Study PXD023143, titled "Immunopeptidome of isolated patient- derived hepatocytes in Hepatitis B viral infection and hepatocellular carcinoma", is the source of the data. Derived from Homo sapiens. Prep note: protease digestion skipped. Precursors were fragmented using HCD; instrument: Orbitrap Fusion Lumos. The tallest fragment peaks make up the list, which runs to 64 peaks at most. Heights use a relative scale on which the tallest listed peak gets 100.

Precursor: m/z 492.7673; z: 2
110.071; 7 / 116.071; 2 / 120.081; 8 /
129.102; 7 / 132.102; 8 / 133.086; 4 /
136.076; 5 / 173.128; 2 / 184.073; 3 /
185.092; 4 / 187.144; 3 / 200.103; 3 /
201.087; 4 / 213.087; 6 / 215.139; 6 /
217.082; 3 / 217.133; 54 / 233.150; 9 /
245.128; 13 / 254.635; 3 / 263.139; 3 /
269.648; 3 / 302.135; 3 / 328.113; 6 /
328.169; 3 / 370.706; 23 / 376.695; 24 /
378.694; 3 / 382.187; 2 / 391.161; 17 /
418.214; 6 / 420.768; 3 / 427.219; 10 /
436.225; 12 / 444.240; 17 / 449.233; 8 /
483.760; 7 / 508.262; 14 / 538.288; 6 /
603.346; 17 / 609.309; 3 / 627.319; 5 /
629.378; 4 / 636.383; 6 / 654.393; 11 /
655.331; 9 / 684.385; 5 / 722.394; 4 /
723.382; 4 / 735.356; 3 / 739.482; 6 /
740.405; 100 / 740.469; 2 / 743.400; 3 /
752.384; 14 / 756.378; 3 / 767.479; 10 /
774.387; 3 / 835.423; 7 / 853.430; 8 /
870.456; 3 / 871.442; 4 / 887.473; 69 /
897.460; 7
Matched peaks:
132.102  y1
233.150  y2
603.346  y5
740.405  y6
370.706  y6^2+
887.473  y7
444.240  y7^2+
245.128  b2
382.187  b3
538.288  b4
269.648  b4^2+
752.384  b6
376.695  b6^2+
853.430  b7
427.219  b7^2+
215.139  y2-H2O
722.394  y6-H2O
723.382  y6-NH3
735.356  b6-NH3
835.423  b7-H2O
418.214  b7-H2O^2+
217.133  a2
483.760  p-H2O^2+
217.082  internal-DT
508.262  internal-HRVD
110.071  imm. H
120.081  imm. F
Assignment: PFHRVDTI
Match confidence: very high
Error: +1.2 ppm; Backbone bonds with an ion: 6 of 7; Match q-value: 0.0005; Precursor neutral mass: 983.520 Da; Order not shown by the fragments: V5-D6